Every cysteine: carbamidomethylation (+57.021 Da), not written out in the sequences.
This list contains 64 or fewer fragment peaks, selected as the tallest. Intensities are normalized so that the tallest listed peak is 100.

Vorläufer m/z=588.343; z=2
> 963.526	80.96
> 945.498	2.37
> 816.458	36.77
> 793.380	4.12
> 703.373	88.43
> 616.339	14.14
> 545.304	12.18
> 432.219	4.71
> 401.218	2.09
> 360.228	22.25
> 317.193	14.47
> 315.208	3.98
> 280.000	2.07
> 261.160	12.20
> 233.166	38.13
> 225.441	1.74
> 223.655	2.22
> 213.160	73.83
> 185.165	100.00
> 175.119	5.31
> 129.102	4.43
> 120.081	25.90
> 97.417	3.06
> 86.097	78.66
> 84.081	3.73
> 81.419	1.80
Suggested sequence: VIFISALDAAR
Estimated probability: 0.99
PTMs: none; Molecular formula: C54H90N14O15; Calculated monoisotopic mass: 1174.6710 Da; Bonds covered: 8 of 10; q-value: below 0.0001; Source protein: Putative signal transduction response regulator, receiver domain (NVIE_030040, A0A060HV40); Location: 210-220; Taxon: Nitrososphaera viennensis; Observed mass: 1174.671 Da; Order taken from the database: V1-I2
Assigned peaks:
imm L/I 86.097
imm F 120.081
y1 175.119
a2 185.165
b2 213.160
int IF-CO 233.166
int IF 261.160
y3 317.193
b3 360.228
y4 432.219
y5 545.304
y6 616.339
y7 703.373
y8 816.458
y9 963.526

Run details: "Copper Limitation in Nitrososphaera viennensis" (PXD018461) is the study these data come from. Material from Nitrososphaera viennensis EN76 was analysed. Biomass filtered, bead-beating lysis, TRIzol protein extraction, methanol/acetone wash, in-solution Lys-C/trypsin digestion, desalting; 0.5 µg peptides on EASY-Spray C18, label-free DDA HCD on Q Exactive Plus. Conditions of this sample: strain: EN76; material: cells; treatment: copper limitation (TETA chelator); time: 13 days; extract: TRIzol protein extract. The proteins had been digested by trypsin. Run on Q Exactive Plus. Charge deconvolution was applied to those fragments whose charge was readable.